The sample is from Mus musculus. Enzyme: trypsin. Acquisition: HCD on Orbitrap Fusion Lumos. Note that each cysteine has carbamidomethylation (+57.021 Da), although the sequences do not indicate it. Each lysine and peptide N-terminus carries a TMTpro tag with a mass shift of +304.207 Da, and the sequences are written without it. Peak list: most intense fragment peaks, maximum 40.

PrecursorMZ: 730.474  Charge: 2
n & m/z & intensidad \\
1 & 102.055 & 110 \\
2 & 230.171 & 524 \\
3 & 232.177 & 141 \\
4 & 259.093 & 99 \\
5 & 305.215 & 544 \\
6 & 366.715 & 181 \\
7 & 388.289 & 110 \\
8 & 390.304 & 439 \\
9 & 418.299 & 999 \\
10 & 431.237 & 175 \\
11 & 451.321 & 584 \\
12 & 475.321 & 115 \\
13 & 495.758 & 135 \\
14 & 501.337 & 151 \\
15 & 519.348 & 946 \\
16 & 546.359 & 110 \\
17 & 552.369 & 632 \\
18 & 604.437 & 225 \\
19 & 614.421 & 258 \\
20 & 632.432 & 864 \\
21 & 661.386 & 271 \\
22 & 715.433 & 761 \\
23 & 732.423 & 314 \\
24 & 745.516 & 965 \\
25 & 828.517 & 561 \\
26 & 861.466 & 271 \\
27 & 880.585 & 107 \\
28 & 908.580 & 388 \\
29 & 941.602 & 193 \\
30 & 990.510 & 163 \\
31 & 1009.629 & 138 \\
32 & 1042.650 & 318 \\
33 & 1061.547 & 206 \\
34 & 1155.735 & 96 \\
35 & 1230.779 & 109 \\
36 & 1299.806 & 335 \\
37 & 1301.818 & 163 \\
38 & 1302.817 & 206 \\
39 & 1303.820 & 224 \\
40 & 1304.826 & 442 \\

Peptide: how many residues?
A total of 7 residues.

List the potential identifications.
#1 LTILYTK (prob. 99%)

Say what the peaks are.
418.30 is b(1); 745.52 is b(4); 519.35 is b(2); 632.43 is b(3); 715.43 is y(3); 552.37 is y(2); 451.32 is y(1); 828.52 is y(4); 305.22 is cleaved tag; 390.30 is a(1); 908.58 is b(5); 1042.65 is y(6); 614.42 is b(3)-H2O; 604.44 is a(3); 941.60 is y(5); 501.34 is b(2)-H2O; 1009.63 is b(6); 880.59 is a(5)

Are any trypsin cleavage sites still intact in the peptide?
Zero missed sites.